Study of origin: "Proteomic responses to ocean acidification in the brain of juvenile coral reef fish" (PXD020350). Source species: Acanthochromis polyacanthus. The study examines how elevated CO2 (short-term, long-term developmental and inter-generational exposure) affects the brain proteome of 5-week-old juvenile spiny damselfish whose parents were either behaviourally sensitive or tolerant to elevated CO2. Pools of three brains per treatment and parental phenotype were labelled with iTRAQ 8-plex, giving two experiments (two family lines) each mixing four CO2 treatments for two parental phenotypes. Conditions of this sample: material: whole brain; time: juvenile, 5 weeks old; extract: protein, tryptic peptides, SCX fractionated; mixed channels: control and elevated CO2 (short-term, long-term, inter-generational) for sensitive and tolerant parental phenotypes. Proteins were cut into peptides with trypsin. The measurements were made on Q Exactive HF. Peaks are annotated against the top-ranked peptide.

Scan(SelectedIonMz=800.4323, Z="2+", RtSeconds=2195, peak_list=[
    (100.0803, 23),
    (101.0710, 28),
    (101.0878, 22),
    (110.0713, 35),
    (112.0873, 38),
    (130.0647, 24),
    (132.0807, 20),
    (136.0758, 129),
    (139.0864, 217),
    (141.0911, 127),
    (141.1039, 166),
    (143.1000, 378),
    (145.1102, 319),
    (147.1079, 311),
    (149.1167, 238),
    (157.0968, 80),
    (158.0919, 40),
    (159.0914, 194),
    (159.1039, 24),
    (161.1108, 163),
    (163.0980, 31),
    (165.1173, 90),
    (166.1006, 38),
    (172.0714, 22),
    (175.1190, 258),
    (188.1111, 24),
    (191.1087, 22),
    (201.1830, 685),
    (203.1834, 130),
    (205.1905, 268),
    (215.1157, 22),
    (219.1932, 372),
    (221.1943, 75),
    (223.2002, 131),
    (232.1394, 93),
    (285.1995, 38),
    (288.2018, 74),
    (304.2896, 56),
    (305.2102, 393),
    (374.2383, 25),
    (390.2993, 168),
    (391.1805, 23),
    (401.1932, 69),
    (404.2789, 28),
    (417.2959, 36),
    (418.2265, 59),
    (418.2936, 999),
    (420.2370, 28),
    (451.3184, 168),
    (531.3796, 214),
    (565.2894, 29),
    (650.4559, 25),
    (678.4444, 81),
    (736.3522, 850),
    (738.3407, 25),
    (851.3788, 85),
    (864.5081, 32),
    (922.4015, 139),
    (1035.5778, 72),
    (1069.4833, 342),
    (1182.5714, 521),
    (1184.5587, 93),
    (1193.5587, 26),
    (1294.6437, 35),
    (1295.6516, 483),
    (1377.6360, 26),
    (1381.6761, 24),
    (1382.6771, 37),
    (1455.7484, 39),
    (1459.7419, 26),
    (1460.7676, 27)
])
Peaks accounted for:
y1 +R: 175.12
y2 +G: 232.14
y3 +W: 418.23
y4 +F: 565.29
y6 +GN: 736.35
y7 +D: 851.38
y8 +A: 922.40
y9 +F: 1069.48
y10 +I: 1182.57
b1 +[+304.2054]-I: 418.29
b2 +I: 531.38
b3 +F: 678.44
b5 +AD: 864.51
b7 +GN: 1035.58
y1-NH3: 158.09
y2-NH3: 215.12
y3-NH3: 401.19
a1: 390.30
a3: 650.46
internal GN: 172.07
imm. R-NH3: 112.09
imm. W: 159.09
intact tag: 305.21
Proposed sequence: [+304.2054]-IIFADGNFWGR
Probability: 0.99
Other candidates: none
Mass error: -0.7 ppm
Taxon: Acanthochromis polyacanthus